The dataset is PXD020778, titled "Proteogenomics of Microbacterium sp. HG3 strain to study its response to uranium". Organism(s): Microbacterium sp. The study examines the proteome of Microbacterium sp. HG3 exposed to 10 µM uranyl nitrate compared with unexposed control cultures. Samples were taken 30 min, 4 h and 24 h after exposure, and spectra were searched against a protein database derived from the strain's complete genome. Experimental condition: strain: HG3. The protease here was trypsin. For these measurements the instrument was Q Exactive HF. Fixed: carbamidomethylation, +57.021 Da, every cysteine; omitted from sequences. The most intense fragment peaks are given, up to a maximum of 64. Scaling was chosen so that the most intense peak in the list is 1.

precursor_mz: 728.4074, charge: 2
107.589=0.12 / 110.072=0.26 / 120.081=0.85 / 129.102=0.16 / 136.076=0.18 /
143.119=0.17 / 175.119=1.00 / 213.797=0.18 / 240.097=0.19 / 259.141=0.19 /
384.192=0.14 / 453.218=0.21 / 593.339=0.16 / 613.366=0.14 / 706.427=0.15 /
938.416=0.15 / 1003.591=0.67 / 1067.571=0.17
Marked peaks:
y1 +R: 175.119
y5: 593.339
y6 +I: 706.427
y9 +PSI: 1003.591
b2 +[Gln->pyro-Glu]-QQ: 240.097
b4 +GR: 453.218
b10: 1067.571
y2-NH3: 259.141
Imm-F: 120.081
ID: [Gln->pyro-Glu]-QQGRPSIIGFLTR
Confidence: 0.99
Molecular formula: C65H106N20O18; Calculated monoisotopic mass: 1454.7994 Da; Precursor mass error: +0.6 ppm; Intensity explained: 70%; Bonds covered: 6 of 12; Residues the ladder does not order: Q1-Q2, G3-R4, P5-I7, G9-F10, L11-T12